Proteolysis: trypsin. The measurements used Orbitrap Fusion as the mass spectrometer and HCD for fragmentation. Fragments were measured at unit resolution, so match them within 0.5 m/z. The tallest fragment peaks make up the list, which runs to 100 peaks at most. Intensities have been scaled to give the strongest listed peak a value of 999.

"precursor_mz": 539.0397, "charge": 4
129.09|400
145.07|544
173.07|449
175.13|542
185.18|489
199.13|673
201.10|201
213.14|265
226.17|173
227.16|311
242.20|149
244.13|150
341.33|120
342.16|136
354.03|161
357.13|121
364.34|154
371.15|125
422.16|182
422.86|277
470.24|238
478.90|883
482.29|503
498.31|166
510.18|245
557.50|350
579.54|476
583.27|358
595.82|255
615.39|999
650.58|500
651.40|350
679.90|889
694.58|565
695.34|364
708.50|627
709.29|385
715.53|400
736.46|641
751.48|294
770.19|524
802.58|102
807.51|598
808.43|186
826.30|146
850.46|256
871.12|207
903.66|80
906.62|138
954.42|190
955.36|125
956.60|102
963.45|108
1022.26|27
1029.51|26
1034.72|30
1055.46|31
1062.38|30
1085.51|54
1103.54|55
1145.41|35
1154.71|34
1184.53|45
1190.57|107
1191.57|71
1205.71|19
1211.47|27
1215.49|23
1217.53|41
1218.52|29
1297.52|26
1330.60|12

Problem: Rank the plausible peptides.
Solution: IVIQEVLEASDIPYRHDR, probability 0.99

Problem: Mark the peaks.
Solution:
* 615.39 = y10(2+)
* 679.90 = y11(2+)
* 478.90 = y7(2+)
* 736.46 = y12(2+)
* 175.13 = y1
* 185.18 = a2
* 579.54 = y9(2+)
* 583.27 = y4 or b5
* 213.14 = b2
* 850.46 = y14(2+)
* 422.16 = y6(2+)
* 498.31 = b9(2+)
* 826.30 = y6-NH3
* 906.62 = b8-H2O
* 1211.47 = y10-H2O

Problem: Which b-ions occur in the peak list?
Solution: b2 and b9.

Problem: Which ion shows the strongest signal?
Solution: m/z 615.39 represents y10(2+), namely the last 10 residues (ASDIPYRHDR), charge 2+.